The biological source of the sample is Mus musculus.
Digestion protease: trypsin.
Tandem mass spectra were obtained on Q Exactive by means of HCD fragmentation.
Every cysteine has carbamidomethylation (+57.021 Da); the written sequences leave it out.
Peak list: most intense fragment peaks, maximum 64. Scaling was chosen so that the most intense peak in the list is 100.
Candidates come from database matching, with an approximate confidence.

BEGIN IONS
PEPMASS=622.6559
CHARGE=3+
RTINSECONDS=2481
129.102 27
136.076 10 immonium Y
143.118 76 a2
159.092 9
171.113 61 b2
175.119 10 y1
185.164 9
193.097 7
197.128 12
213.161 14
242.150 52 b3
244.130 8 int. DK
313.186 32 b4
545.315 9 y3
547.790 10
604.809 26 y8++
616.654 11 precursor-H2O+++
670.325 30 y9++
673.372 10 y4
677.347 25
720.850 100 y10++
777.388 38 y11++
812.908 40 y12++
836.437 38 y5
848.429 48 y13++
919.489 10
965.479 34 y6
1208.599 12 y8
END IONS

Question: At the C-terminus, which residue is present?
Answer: Residue: arginine (R).

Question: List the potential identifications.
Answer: GLAAITMDKEYQQK(+114.04)R [0.99]

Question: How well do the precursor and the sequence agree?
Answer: Error in ppm: -0.4 (calculated m/z 622.6561).

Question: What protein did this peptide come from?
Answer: Intermembrane lipid transfer protein VPS13C (Vps13c, Q8BX70), residues 3483 to 3497.